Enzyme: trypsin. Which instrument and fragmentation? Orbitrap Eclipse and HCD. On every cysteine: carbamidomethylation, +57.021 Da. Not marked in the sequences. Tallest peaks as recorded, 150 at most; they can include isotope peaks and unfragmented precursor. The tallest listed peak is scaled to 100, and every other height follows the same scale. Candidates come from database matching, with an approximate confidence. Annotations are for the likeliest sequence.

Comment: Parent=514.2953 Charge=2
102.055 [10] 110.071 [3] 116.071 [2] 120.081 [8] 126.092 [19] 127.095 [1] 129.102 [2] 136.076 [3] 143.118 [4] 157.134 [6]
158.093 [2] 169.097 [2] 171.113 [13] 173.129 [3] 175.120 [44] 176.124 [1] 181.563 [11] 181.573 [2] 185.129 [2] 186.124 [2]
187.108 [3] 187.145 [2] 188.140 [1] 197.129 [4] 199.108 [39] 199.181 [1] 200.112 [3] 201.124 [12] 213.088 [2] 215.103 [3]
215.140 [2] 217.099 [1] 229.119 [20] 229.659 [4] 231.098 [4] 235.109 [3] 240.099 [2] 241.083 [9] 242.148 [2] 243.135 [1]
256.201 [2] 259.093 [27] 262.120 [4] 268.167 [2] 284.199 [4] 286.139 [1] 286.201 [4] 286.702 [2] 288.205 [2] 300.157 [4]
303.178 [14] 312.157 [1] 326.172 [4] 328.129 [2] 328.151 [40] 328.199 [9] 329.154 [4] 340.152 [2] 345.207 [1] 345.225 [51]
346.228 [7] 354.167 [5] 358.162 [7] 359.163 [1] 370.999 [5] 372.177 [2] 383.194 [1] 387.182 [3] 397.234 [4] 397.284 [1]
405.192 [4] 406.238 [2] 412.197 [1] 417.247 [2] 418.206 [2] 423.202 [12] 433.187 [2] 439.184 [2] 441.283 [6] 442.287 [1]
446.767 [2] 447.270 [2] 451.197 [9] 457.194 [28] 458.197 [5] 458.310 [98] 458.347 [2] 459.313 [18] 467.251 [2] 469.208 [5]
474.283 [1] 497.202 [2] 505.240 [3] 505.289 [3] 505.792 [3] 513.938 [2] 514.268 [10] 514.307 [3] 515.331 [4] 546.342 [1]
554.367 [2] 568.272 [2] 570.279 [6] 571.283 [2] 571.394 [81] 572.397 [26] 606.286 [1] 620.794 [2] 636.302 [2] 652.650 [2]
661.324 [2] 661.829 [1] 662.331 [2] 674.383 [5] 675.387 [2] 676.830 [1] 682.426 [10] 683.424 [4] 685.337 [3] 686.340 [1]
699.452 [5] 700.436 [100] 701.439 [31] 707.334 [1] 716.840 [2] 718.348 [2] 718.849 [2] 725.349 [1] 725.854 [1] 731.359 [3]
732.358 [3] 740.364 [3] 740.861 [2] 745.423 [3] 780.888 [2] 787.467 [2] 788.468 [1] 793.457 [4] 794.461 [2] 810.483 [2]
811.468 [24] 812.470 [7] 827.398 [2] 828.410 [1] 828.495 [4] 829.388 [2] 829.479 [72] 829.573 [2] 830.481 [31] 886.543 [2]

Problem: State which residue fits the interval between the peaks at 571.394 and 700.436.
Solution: The separation is 129.042, consistent with glutamate (E) at residue mass 129.043.

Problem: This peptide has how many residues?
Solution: Number of residues: 8.

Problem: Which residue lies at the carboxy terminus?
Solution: Arginine, symbol R.

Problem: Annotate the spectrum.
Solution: 102.06 = immonium E, 126.09 = immonium K(ac)-NH3, 127.10 = immonium K(ac)-NH3 13C, 143.12 = immonium K(ac), 158.09 = y1-NH3, 171.11 = a2, 175.12 = y1, 176.12 = y1 13C, 199.11 = b2, 200.11 = b2 13C, 215.14 = internal-EL-CO, 231.10 = internal-EE-CO, 241.08 = internal-EE-H2O, 243.14 = internal-EL, 256.20 = internal-LK(ac)-CO, 259.09 = internal-EE, 284.20 = internal-LK(ac), 286.20 = y4++, 286.70 = y4++ 13C, 300.16 = a3, 328.15 = b3, 328.20 = y2-NH3, 329.15 = b3 13C, 345.23 = y2, 346.23 = y2 13C, 354.17 = internal-EEL-H2O, 372.18 = internal-EEL, 397.28 = internal-LLK(ac), 406.24 = y6-H2O++, 439.18 = b4-H2O, 441.28 = y3-NH3, 442.29 = y3-NH3 13C, 457.19 = b4, 458.20 = b4 13C, 458.31 = y3, 459.31 = y3 13C, 505.29 = precursor-H2O++, 505.79 = precursor-H2O++ 13C, 554.37 = y4-NH3, 570.28 = b5, 571.28 = b5 13C, 571.39 = y4, 572.40 = y4 13C, 682.43 = y5-H2O, 683.42 = y5-H2O 13C, 700.44 = y5, 701.44 = y5 13C, 811.47 = y6-H2O, 812.47 = y6-H2O 13C, 829.48 = y6, 830.48 = y6 13C

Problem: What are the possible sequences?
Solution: TPEELLK(ac)R, firm

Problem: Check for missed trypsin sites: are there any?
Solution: No.